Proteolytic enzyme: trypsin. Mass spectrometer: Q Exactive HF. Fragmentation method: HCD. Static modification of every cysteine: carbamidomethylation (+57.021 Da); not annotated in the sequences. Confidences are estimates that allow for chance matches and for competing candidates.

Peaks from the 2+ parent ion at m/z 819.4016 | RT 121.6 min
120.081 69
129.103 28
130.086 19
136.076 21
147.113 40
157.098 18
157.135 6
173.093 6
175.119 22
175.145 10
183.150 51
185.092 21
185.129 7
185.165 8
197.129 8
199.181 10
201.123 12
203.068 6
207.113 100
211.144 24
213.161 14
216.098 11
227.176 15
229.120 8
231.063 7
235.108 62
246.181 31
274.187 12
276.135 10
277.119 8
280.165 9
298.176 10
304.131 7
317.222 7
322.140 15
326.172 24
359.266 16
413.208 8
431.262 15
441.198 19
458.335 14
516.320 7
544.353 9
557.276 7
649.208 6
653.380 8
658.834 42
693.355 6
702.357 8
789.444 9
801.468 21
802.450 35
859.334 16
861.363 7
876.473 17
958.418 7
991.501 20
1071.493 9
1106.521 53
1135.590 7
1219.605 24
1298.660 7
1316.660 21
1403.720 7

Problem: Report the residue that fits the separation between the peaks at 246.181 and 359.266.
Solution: Here the gap is 113.085, a match for leucine or isoleucine (L/I) with its residue mass of 113.084.

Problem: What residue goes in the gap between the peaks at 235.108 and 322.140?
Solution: The match is serine (S): gap 87.032, residue mass 87.032.

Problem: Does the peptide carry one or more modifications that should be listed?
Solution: No, none.

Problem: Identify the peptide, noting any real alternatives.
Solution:
1. SFSPLDDSSEDVLVK (prob. 99%)

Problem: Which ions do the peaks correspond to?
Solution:
imm(F) 120.081
y1-H2O 129.103
y1-NH3 130.086
y1 147.113
internal SP-CO 157.098
internal PL-CO 183.150
internal SP 185.092
internal VL-CO 185.165
internal LD-CO 201.123
internal DS 203.068
a2 207.113
internal PL 211.144
internal VL 213.161
internal LD 229.120
internal DD 231.063
b2 235.108
y2 246.181
internal SPL-H2O 280.165
internal SPL 298.176
b3-H2O 304.131
b3 322.140
internal PLD 326.172
y3 359.266
internal PLDD 441.198
y4 458.335
y12²⁺ 658.834
y13²⁺ 702.357
y7 789.444
y8 876.473
y9 991.501
y10 1106.521
y11 1219.605
y12-H2O 1298.660
y12 1316.660

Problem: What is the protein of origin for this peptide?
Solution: Uncharacterized protein Y92H12BR.3 (Y92H12BR.3, Q9BPN8, Caenorhabditis elegans), residues 340 to 354.

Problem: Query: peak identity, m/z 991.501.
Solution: What appears at m/z 991.501 is y9, namely the last 9 residues (DSSEDVLVK), charge 1+.

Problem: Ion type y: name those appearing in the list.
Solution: y1, y2, y3, y4, y7, y8, y9, y10, y11, y12 and y13.